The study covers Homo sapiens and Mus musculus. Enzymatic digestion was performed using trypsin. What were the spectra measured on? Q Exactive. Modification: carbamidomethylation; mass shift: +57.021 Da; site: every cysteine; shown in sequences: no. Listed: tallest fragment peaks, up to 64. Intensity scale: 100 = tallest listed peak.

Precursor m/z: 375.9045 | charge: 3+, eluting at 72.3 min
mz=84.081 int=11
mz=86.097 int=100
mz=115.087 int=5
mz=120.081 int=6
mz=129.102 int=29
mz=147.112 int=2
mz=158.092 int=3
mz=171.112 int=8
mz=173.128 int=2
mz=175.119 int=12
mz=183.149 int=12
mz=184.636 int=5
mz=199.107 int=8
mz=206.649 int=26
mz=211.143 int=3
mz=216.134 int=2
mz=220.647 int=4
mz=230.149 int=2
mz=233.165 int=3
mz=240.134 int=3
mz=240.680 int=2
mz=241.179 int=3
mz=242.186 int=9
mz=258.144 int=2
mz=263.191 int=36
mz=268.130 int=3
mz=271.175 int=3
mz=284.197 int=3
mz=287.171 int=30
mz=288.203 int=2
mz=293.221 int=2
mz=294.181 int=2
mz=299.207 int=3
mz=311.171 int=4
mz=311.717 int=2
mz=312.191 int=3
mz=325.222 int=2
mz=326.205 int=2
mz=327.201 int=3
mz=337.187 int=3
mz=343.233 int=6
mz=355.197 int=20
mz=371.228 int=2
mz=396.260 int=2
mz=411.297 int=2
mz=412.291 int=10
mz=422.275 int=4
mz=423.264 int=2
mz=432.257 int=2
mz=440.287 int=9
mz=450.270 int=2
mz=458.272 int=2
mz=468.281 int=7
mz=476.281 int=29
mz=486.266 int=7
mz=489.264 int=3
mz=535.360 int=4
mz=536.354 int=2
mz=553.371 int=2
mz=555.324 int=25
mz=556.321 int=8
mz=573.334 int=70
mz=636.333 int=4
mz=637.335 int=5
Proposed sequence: IKTPIPTSLR
Est. probability: 99%
Other candidates: -
Modifications: none
Molecular formula: C51H92N14O14
Precursor error: -0.1 ppm
Share of listed intensity explained: 64%
Protein: Large ribosomal subunit protein uL14m (MRPL14, Q6P1L8)
Neutral mass: 1124.692 Da
Marked peaks:
| m/z | ion |
|---|---|
| 86.097 | immonium L/I |
| 573.334 | y5 |
| 287.171 | y5++ |
| 476.281 | y4 |
| 555.324 | y5-H2O |
| 175.119 | y1 |
| 183.149 | int PI-CO |
| 84.081 | immonium K-NH3 |
| 412.291 | a4 |
| 242.186 | b2 |
| 440.287 | b4 |
| 199.107 | int TP |
| 171.112 | int TP-CO |
| 343.233 | b3 |
| 535.360 | b5-H2O |
| 422.275 | b4-H2O |
| 220.647 | b4++ |
| 211.143 | int PI |
| 158.092 | y1-NH3 |
| 312.191 | int TPI |
| 327.201 | int KTP |
| 271.175 | y2-NH3 |
| 326.205 | b3-NH3 |
| 230.149 | int KT |
| 294.181 | int TPI-H2O |
| 325.222 | b3-H2O |
| 288.203 | y2 |
| 553.371 | b5 |
| 458.272 | y4-H2O |